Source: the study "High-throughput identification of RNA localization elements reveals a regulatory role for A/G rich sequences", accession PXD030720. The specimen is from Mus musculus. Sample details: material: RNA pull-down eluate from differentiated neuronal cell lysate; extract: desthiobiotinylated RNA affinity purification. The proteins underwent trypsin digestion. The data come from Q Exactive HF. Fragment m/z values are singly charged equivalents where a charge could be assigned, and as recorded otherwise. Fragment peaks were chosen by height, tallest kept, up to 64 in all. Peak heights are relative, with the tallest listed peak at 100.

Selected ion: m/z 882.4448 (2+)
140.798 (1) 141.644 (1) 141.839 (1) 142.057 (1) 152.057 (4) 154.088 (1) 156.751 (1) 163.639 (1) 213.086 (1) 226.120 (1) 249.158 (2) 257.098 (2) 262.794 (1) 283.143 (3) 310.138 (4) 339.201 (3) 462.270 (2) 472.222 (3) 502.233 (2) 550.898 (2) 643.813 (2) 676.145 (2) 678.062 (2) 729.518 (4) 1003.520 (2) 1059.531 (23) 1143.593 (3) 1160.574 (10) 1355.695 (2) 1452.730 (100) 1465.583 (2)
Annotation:
213.086 → b2
1355.695 → y14
1452.730 → y15
Best hit: DPVPFPSGSSGPGPRGPR
Est. probability: 0.60
Also possible: something else (prob. 0.40)
Neutral mass: 1762.875 Da